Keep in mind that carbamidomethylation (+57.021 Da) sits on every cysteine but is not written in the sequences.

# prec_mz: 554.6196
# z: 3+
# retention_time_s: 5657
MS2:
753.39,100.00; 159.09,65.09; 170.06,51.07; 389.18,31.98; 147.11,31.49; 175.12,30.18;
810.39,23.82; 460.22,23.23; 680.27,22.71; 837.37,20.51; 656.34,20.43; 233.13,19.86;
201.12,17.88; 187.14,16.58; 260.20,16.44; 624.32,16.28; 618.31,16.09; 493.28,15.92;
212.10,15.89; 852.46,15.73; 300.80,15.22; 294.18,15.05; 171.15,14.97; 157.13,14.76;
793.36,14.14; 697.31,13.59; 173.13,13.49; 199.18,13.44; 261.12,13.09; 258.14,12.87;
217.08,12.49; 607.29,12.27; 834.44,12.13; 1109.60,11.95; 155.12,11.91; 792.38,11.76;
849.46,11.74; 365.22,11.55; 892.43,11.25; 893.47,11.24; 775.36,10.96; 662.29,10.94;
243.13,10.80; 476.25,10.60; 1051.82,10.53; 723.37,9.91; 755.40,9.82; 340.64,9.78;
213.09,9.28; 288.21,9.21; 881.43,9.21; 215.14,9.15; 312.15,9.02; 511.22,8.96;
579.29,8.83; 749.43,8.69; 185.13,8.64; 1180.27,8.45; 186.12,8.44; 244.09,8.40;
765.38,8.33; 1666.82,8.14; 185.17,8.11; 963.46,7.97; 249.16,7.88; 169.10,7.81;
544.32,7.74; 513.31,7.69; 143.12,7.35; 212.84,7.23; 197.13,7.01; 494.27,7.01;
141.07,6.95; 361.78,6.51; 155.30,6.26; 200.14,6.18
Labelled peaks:
y1	147.11
imm. W	159.09
int GSI	258.14
y2	294.18
y3	365.22
int PYQ	389.18
int PYQA	460.22
y4-17	476.25
y4	493.28
int PYQAF	607.29
y5	656.34
b7	697.31
y6	753.39
b8-18	792.38
b8	810.39
y7	852.46
y10	1109.60
Match: WGTAHGSIVPYQAFK, 99%
Modified residues: none | Monoisotopic mass: 1660.8362 Da | Precursor mass error: +0.5 ppm | Share of listed intensity explained: 38% | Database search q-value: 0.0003 | From protein: Succinyl-CoA:glutarate CoA-transferase (Sugct, Q68FU4) | Protein positions: 259-273 | Neutral mass: 1660.837 Da

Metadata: Organism of origin: Rattus norvegicus. Sample conditions: strain: Sprague-Dawley; material: liver; treatment: none (standard diet alone); dose: 0 mg/kg body weight; medium: standard diet; time: 12 weeks. Digestion protease: trypsin. Acquisition: HCD on Q Exactive.